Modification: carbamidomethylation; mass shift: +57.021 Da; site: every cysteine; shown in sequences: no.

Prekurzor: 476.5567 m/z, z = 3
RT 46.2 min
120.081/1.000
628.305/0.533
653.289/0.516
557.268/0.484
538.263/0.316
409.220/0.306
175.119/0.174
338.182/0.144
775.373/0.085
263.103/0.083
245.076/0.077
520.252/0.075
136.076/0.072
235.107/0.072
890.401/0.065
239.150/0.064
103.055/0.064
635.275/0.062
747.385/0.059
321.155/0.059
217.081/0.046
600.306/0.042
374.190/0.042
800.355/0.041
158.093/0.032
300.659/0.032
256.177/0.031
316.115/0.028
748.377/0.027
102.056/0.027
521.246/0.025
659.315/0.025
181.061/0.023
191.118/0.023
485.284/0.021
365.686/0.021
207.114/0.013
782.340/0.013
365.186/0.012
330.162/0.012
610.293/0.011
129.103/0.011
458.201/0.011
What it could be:
* VREGDAFDEAYR	99%
Modifications: none
Molecular formula: C61H90N18O22
Monoisotopic mass: 1426.6477 Da
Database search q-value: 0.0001
Protein match: Small ribosomal subunit protein bS21 (rpsU, P56028)
Position in protein: 6-17
Taxon: Helicobacter pylori
Precursor neutral mass: 1426.648 Da
Peak assignments:
mz,ion
175.119,y1 +R
338.182,y2 +Y
409.220,y3 +A
538.263,y4 +E
653.289,y5 +D
800.355,y6 +F
256.177,b2 +VR
557.268,b5 +EGD
628.305,b6 +A
775.373,b7 +F
890.401,b8 +D
158.093,y1-17
321.155,y2-17
520.252,y4-18
635.275,y5-18
782.340,y6-18
239.150,b2-17
120.081,b2-17^2
610.293,b6-18
600.306,a6
207.114,internal AY-28
217.081,internal DE-28
235.107,internal AY
245.076,internal DE
263.103,internal FD
316.115,internal DEA
458.201,internal REGD
102.056,immonium E
136.076,immonium Y

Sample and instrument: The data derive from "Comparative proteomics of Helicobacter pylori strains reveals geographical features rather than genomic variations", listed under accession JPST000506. Sample details: organism: Helicobacter pylori. The protein sample was treated with trypsin for digestion.